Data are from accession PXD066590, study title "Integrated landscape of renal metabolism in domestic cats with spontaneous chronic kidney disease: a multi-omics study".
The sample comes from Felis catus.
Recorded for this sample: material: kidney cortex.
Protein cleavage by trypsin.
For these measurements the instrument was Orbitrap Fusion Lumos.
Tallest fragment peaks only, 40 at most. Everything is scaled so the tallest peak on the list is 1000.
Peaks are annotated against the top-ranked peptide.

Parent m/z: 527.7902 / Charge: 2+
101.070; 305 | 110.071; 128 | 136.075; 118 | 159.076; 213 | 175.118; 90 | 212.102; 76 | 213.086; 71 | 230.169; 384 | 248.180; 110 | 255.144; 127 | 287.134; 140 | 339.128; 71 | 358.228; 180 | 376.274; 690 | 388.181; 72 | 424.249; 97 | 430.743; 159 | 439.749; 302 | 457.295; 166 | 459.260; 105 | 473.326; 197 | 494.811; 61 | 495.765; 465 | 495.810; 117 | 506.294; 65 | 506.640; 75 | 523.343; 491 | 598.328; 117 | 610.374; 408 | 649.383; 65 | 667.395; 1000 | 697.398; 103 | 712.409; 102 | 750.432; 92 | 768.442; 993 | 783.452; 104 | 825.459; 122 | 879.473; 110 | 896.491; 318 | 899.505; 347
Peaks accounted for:
- y1, 376.274
- y2, 523.343
- y3, 610.374
- y4, 667.395
- y5, 768.442
- b2, 159.076
- b3, 287.134
- b4, 388.181
- y4-H2O, 649.383
- y5-H2O, 750.432
- y6-NH3, 879.473
- y6-H2O++, 439.749
- Imm-Q, 101.070
- intact tag, 230.169
Peptide candidates: {"SAQTGSFK[TMT6plex]": "very strong"}
Mods: a TMT 6/10/11-plex tag on K8 | Precursor mass error: +0.1 ppm | Bonds covered: 6 of 7 | Protein match: ATP synthase subunit g, mitochondrial (ATP5MG, A0ABI8A946) | Location: 59-66 | Precursor neutral mass: 1053.566 Da | Residues the ladder does not order: S1-A2